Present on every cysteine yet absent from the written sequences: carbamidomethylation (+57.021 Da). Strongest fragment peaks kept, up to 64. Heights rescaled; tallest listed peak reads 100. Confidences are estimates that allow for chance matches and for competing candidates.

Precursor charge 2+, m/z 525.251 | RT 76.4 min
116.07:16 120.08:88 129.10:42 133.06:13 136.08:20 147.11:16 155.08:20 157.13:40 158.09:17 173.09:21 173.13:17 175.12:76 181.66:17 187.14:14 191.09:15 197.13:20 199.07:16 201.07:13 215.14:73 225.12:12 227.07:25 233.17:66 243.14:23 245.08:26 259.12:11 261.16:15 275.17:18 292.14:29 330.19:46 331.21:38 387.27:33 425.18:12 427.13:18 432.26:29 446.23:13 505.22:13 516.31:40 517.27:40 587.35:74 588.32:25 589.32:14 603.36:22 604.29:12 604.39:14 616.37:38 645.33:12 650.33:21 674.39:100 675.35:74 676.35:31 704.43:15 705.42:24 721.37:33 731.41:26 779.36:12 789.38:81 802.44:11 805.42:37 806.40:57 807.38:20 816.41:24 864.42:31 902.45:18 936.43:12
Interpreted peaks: 158.09 y_1-NH3, 175.12 y_1, 227.07 b_2-H2O, 245.08 b_2, 387.27 y_3, 516.31 y_4, 587.35 y_5, 674.39 y_6, 805.42 y_7, 902.45 y_8-H2O
Best hit: EDMSAELVR
Match confidence: firm
PTMs: none
Formula: C42H72N12O17S
Theoretical neutral mass: 1048.4859 Da
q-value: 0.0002
Organism: Mycobacterium tuberculosis
Residues the ladder does not order: E1-D2, L7-V8

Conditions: The sample was prepared from Mycobacterium tuberculosis H37Rv. Proteins were subjected to digestion with trypsin. Spectrometer: Orbitrap Eclipse.